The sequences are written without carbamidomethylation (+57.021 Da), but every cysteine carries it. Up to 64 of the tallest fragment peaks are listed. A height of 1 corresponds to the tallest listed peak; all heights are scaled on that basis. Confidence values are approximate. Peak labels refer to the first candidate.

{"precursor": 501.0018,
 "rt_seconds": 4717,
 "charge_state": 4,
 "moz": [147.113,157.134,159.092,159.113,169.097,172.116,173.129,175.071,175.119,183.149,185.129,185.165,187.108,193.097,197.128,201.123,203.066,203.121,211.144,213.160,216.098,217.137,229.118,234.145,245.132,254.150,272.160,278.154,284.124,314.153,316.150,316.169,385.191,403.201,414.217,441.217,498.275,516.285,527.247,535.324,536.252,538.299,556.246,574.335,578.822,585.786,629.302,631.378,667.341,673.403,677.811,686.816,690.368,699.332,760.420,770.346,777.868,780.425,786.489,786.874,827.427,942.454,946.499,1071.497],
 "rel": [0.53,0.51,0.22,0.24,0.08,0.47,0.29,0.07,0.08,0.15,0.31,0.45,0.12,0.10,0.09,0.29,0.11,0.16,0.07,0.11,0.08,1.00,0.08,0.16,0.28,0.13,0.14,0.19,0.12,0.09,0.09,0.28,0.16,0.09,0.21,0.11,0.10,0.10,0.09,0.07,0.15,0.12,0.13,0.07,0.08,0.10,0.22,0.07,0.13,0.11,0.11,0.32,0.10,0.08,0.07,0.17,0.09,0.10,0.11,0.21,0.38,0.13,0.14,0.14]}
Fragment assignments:
  147.113 y1
  234.145 y2
  690.368 y5
  827.427 y6
  414.217 y6^2+
  942.454 y7
  1071.497 y8
  536.252 y8^2+
  585.786 y9^2+
  629.302 y10^2+
  686.816 y11^2+
  786.874 y13^2+
  245.132 b2
  316.169 b3
  516.285 b5
  403.201 y3-NH3
  527.247 y8-H2O^2+
  677.811 y11-H2O^2+
  777.868 y13-H2O^2+
  498.275 b5-H2O
  217.137 a2
  157.134 internal IA-CO
  159.113 internal SV-CO
  169.097 internal SV-H2O
  173.129 internal LS-CO
  175.071 internal DS-CO
  185.129 internal IA
  187.108 internal SV
  201.123 internal LS
  203.066 internal DS
  229.118 internal ID
  254.150 internal ALS-H2O
  272.160 internal ALS
  316.150 internal SID
  159.092 Imm-W
Interpretation: MIALSIDSVEDHRNWSK
How sure: confident
Mods: none
Molecular formula: C86H137N25O28S
Intensity explained: 66%
Neutral mass: 1999.978 Da

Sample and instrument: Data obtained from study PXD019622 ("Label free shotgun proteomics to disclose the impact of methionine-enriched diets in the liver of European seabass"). Source species: Dicentrarchus labrax. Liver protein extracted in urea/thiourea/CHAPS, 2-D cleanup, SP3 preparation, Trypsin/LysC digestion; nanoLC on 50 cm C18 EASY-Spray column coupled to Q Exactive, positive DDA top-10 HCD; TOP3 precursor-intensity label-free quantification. Conditions of this sample: material: liver; time: 85 days of feeding. Digested with trypsin. Mass spectrometer used: Q Exactive.